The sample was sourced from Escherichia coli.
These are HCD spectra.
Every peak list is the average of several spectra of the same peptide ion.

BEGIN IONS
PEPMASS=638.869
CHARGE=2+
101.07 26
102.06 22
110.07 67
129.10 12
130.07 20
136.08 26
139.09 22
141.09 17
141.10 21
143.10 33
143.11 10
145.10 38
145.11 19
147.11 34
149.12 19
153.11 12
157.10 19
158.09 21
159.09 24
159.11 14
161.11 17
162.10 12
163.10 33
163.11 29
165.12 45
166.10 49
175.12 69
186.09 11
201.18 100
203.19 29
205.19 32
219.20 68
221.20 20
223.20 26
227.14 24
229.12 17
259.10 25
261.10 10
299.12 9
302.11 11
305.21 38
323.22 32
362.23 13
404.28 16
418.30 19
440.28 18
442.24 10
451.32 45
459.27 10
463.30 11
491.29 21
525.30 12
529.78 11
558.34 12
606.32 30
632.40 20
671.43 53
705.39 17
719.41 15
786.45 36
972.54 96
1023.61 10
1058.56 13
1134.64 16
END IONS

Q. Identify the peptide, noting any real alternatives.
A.
1. (+304.21)-WDIVQGVR (prob. 99%)

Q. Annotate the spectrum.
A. Q immonium 101.07, y1-NH3+ 158.09, W immonium 159.09, y1+ 175.12, tag ion 305.21, y4-NH3+ 442.24, y4+ 459.27, a1+ 463.30, b1+ 491.29, y5+ 558.34, b2+ 606.32, y6+ 671.43, b3+ 719.41, y7+ 786.45

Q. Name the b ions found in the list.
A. b1, b2 and b3.

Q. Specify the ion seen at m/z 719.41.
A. Identity of m/z 719.41: b3+ - the first 3 residues (WDI), charge 1+.